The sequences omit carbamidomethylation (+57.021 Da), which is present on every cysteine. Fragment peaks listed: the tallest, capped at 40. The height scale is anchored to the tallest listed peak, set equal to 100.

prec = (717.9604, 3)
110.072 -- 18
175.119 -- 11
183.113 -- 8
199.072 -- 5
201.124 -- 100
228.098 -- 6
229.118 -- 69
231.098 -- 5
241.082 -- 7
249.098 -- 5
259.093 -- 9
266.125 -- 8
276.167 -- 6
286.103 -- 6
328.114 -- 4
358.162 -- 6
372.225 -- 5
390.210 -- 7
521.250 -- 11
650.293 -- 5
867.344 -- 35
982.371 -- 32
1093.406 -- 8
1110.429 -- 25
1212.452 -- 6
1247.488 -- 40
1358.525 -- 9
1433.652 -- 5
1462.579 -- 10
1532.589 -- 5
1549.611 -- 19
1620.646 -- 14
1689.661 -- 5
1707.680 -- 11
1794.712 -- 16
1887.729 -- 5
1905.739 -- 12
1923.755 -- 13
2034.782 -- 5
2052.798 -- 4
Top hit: VEESSASSQHQN[+0.9840]GCEMNTR [99%]
PTMs: deamidation on N12; Formula: C81H130N28O37S2; Share of listed intensity explained: 91%; Source protein: SFRICE_003544 (LOC118265403, A0A2H1V6R5); Taxon: Spodoptera frugiperda; Order taken from the database: S8-Q9, G13-C14
Peaks accounted for: 175.119 = y1; 276.167 = y2; 390.210 = y3; 521.250 = y4; 650.293 = y5; 867.344 = y7; 982.371 = y8; 1110.429 = y9; 1247.488 = y10; 1462.579 = y12; 1549.611 = y13; 1620.646 = y14; 1707.680 = y15; 1794.712 = y16; 1923.755 = y17; 2052.798 = y18; 229.118 = b2; 358.162 = b3; 1093.406 = y9-NH3; 1358.525 = y11-NH3; 1532.589 = y13-NH3; 1689.661 = y15-H2O; 1905.739 = y17-H2O; 2034.782 = y18-H2O; 201.124 = a2; 231.098 = internal EE-CO; 241.082 = internal EE-H2O; 259.093 = internal EE; 266.125 = internal QH; 110.072 = Imm-H

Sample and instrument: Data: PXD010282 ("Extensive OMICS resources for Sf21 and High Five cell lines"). The study's record names Spodoptera frugiperda and Trichoplusia ni. Sample conditions: strain: Sf21; material: cells; extract: tryptic peptides, high pH reversed-phase prefractionated; method: MaxQuant Andromeda peak list, HCD FTMS. Digestion enzyme: trypsin. The software merged each recognised isotope cluster into one peak at charge 1.